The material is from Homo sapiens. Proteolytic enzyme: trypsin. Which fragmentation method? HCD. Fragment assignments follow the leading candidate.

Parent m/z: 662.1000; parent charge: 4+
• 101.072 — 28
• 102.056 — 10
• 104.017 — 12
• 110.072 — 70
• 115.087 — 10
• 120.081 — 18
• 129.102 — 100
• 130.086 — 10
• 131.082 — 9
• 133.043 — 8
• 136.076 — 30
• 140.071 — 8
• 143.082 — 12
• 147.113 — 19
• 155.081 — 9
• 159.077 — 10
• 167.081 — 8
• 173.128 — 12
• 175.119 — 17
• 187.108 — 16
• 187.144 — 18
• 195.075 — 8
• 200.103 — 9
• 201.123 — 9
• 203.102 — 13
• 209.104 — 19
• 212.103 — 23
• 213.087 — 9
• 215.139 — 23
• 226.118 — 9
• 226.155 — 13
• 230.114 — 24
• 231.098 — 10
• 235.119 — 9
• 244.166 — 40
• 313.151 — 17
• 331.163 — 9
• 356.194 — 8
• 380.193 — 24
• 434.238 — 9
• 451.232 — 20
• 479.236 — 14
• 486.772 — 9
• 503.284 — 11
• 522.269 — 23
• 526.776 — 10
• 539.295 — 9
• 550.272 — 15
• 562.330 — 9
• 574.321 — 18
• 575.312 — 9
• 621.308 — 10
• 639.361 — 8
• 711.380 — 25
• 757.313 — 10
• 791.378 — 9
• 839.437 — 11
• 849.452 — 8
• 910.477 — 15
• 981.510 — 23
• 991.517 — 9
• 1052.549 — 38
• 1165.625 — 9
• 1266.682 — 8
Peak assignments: 147.11 -> y1 +K; 244.17 -> y2 +P; 503.28 -> y5 +AST; 574.32 -> y6 +A; 711.38 -> y7 +H; 356.19 -> y7++; 839.44 -> y8 +Q; 910.48 -> y9 +A; 981.51 -> y10 +A; 1052.55 -> y11 +A; 526.78 -> y11++; 1165.63 -> y12 +I; 1266.68 -> y13 +T; 380.19 -> b3 +LEH; 451.23 -> b4 +A; 226.12 -> b4++; 522.27 -> b5 +A; 849.45 -> b8 +KQA; 575.31 -> b12++; 129.10 -> y1-H2O; 130.09 -> y1-NH3; 226.16 -> y2-H2O; 215.14 -> a2; 115.09 -> int. AA-CO; 131.08 -> int. AS-CO; 143.08 -> int. AA; 159.08 -> int. AS; 200.10 -> int. QA; 209.10 -> int. HA; 212.10 -> int. TQ-H2O; 230.11 -> int. TQ; 313.15 -> int. TQT-H2O; 331.16 -> int. TQT; 101.07 -> Q immonium; 102.06 -> E immonium; 110.07 -> H immonium
Hits:
1. LEHAAKQAAASATQTIAAAQHAASTPK with an M+1 precursor (confidence 0.90)
Modified residues: none
Share of listed intensity explained: 69%
Protein match: Talin-1 (TLN1, Q9Y490)
Observed mass: 2644.371 Da (M+1 peak)
Order not shown by the fragments: L1-H3, K6-A8, A9-A12, T13-Q14, A23-T25